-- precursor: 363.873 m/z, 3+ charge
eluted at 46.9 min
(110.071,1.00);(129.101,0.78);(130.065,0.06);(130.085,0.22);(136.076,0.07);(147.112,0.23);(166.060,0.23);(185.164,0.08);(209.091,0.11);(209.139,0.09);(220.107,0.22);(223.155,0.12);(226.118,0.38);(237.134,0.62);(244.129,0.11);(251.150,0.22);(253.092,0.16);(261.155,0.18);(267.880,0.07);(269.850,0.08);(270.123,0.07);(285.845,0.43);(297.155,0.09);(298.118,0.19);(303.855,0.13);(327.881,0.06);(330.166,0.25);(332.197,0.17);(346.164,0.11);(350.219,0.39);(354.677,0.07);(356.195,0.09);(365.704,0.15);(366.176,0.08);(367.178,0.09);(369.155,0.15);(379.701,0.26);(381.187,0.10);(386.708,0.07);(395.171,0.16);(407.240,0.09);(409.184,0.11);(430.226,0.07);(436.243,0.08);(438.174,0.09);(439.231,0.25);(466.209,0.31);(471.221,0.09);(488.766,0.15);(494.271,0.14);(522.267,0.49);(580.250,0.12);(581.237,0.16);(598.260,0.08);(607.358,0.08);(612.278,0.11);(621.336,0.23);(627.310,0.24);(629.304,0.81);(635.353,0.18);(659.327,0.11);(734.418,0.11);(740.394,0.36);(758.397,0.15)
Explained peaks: [(110.071, "H immonium"), (185.164, "a2"), (350.219, "b3"), (356.195, "y3"), (366.176, "internal DHL"), (407.240, "internal VHLG"), (409.184, "internal GVDH"), (430.226, "y8-H2O++"), (436.243, "b8++"), (439.231, "y8++"), (471.221, "y4"), (488.766, "y9++"), (627.310, "y6"), (734.418, "b7"), (740.394, "y7")]
Possible identities: {"LVHLGVDHLS": "confident, 99%"}
Mods: none
Molecular formula: C49H80N14O14
Calculated mass: 1088.5978 Da
Share of listed intensity explained: 25%
Cleavages seen: 7 of 9
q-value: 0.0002
Residues whose order the peaks leave open: G5-V6, L9-S10

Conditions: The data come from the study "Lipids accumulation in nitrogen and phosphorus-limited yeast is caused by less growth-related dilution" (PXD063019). The study's record names Yarrowia lipolytica and Rhodotorula toruloides. Sample conditions: strain: IFO0880; material: cells; method: label-free data-dependent acquisition, Orbitrap Fusion Lumos. Digestion of the proteins employed trypsin. Fragmentation = HCD.